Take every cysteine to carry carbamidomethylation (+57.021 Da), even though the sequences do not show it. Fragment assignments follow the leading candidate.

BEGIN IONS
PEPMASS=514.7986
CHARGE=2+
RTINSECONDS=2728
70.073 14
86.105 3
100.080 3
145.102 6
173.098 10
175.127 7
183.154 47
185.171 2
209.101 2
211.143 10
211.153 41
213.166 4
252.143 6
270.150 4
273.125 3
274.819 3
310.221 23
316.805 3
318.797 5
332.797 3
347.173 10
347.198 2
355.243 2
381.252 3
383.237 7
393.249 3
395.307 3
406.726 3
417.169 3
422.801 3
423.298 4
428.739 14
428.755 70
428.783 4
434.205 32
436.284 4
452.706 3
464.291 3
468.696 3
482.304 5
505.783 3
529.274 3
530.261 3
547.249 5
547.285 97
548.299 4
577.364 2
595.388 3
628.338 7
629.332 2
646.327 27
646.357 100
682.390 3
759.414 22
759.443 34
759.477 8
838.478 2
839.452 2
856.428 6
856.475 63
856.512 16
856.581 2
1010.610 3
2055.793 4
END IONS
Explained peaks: 347.173: y_3, 434.205: y_4, 547.285: y_5, 646.357: y_6, 759.443: y_7, 856.512: y_8, 428.755: y_8++, 173.098: b_2, 270.150: b_3, 383.237: b_4, 482.304: b_5, 595.388: b_6, 273.125: y_2-NH3, 417.169: y_4-NH3, 529.274: y_5-H2O, 530.261: y_5-NH3, 628.338: y_6-H2O, 629.332: y_6-NH3, 838.478: y_8-H2O, 839.452: y_8-NH3, 252.143: b_3-H2O, 464.291: b_5-H2O, 577.364: b_6-H2O, 145.102: a_2, 355.243: a_4, 505.783: parent-H2O++, 183.154: int. PL-CO, 185.171: int. LV-CO, 211.143: int. PL, 213.166: int. LV, 310.221: int. PLV, 423.298: int. PLVI
Sequence: ATPLVISGDR
ID confidence: very strong, 99%
Calculated mass: 1027.5662 Da
Mass error: +16.0 ppm
Explained intensity: 66%
Bonds covered: 6 of 9
Neutral mass: 1027.583 Da
Order not fixed by the main ion series: A1-T2, G8-R10

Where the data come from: Taxonomy: Amphibalanus amphitrite. The peptides result from digestion with trypsin. The mass spectrometer used for acquisition was TripleTOF 5600.